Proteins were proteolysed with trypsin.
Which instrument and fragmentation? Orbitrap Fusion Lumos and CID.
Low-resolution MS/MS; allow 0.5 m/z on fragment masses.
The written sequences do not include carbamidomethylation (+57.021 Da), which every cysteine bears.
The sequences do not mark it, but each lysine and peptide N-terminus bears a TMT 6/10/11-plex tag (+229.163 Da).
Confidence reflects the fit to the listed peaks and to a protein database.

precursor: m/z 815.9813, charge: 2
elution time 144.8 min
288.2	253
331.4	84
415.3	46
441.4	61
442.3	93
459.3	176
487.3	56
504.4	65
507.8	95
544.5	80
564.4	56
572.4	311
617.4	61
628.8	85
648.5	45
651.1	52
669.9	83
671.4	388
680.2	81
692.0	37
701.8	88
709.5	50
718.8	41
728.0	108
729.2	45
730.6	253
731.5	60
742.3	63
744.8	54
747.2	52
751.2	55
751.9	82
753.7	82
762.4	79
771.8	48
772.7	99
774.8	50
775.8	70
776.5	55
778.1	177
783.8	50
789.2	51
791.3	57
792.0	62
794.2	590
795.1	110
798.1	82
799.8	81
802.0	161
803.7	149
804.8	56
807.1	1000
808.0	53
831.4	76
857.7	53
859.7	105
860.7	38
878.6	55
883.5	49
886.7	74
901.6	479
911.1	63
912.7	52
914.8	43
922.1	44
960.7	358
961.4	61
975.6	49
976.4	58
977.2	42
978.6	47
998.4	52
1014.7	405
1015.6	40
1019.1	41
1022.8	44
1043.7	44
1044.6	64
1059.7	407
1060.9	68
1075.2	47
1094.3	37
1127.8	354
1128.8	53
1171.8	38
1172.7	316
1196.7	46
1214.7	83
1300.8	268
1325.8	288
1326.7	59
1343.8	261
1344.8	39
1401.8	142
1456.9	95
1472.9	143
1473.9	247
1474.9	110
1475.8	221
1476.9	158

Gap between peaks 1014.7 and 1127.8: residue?
The spacing comes out at 113.1. That corresponds to leucine or isoleucine (L/I), residue mass 113.1.

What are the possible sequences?
TQIVTEIISEIR - almost certain

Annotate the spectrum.
288.2 y2+, 331.4 b1+, 441.4 b2-H2O+, 442.3 b2-NH3+, 459.3 b2+, 487.3 y4-NH3+, 504.4 y4+, 544.5 a3+, 572.4 b3+, 617.4 y5+, 671.4 b4+, 730.6 y6+, 731.5 y6+ isotope, 772.7 b5+, 807.1 p-H2O++, 859.7 y7+, 860.7 y7+ isotope, 883.5 b6-H2O+, 901.6 b6+, 960.7 y8+, 1014.7 b7+, 1015.6 b7+ isotope, 1059.7 y9+, 1060.9 y9+ isotope, 1127.8 b8+, 1128.8 b8+ isotope, 1172.7 y10+, 1196.7 b9-H2O+, 1214.7 b9+, 1300.8 y11+, 1325.8 b10-H2O+, 1343.8 b10+, 1344.8 b10+ isotope, 1456.9 b11+

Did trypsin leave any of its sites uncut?
None were missed.

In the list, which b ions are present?
b1, b2, b3, b4, b5, b6, b7, b8, b9, b10 and b11.

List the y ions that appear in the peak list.
y2, y4, y5, y6, y7, y8, y9, y10 and y11.